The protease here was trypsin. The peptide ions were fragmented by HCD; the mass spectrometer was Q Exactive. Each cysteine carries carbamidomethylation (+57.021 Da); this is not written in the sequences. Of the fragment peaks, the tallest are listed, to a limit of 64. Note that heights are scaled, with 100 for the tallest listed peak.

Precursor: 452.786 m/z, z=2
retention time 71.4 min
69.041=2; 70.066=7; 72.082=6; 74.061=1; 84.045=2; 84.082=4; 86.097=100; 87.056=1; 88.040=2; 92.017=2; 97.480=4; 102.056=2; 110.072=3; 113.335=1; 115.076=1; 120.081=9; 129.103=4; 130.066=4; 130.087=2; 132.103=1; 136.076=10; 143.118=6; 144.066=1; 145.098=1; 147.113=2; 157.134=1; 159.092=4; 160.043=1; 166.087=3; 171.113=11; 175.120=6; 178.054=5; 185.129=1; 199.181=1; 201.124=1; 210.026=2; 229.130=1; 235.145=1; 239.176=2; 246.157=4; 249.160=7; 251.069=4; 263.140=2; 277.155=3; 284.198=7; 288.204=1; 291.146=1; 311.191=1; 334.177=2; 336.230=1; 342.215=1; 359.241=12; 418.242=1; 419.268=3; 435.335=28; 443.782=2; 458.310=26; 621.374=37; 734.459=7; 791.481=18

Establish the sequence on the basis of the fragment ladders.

The precursor appears at m/z 452.786 with charge 2+; its neutral mass is 903.557 Da.

y ions in order from the C-terminus, measured from water plus a proton (19.018):
y1 175.120: +156.102 = R
y2 246.157: +71.037 = A
y3 359.241: +113.084 = L/I
y4 458.310: +99.069 = V
y5 621.374: +163.064 = Y
y6 734.459: +113.085 = L/I
y7 791.481: +57.022 = G
Beyond the last y ion, up to the whole peptide (MH+): 113.08 = L/I

b series, read from the N-terminus, starting from a proton (1.007):
b2 171.113: +170.106 = a gap that may be A + V, or G + L/I (this step gives no order)
b3 284.198: +113.085 = L/I

Spectrum assigned to LGLYVLAR (calc. 903.554 Da). The masses do not tell L from I, so that choice is not read from the ladders.

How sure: confident, 99%
Explained peaks:
86.10	imm L/I
621.37	y5
458.31	y4
791.48	y7
359.24	y3
171.11	b2
136.08	imm Y
249.16	internal-LY-CO
734.46	y6
284.20	b3
72.08	imm V
175.12	y1
143.12	a2
246.16	y2
277.16	internal-LY
334.18	internal-GLY
263.14	internal-YV
443.78	precursor-H2O(2+)
185.13	internal-LA
342.22	y3-NH3
235.15	internal-YV-CO
229.13	y2-NH3
157.13	internal-LA-CO
311.19	y5(2+)